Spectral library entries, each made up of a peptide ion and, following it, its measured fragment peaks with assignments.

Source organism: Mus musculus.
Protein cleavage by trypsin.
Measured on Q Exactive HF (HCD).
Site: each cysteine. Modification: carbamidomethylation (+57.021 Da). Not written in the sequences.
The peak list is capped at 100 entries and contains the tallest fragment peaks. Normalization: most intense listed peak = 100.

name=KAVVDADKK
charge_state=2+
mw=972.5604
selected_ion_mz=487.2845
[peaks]
129.10 <100%> (y1-18), 175.12 <31%>, 275.21 <29%> (y2), 147.11 <25%> (y1), 130.09 <15%> (y1-17), 845.47 <14%> (y8), 273.17 <13%>, 272.17 <12%>,
774.43 <11%> (y7), 286.15 <10%>, 226.12 <10%>, 470.29 <10%>, 675.37 <9%> (y6), 222.43 <8%>, 158.09 <7%>, 183.11 <7%> (b2-17),
576.30 <7%> (y5), 242.15 <7%>, 155.12 <6%>, 258.15 <6%>, 461.27 <4%> (y4), 171.11 <4%>, 244.13 <4%>, 444.28 <4%>,
401.16 <4%> (internal VDAD), 299.21 <4%> (b3), 699.37 <4%> (b7), 244.16 <4%>, 275.18 <4%>, 257.20 <4%> (y2-18), 313.19 <4%>, 471.23 <3%>,
129.11 <3%>, 304.97 <3%>, 229.13 <3%>, 200.14 <3%> (b2), 600.30 <3%>, 282.18 <3%> (b3-17), 143.12 <3%>, 246.18 <3%>,
357.19 <3%>, 183.15 <3%>, 225.10 <3%>, 204.13 <2%>, 430.20 <2%> (internal DADK), 827.46 <2%> (b8), 215.10 <2%>, 269.12 <2%>,
385.21 <2%> (internal AVVD), 281.20 <2%> (b3-18), 130.10 <2%>, 372.22 <2%> (y3-18), 222.45 <2%>, 370.28 <2%>, 171.15 <2%>, 248.16 <2%>,
386.69 <2%>, 595.04 <2%>, 513.30 <2%> (b5), 199.14 <2%>, 478.79 <2%>, 258.18 <2%> (y2-17), 571.27 <2%>, 169.13 <2%>,
285.14 <2%>, 156.08 <2%>, 273.27 <2%>
//
P(correct): 99%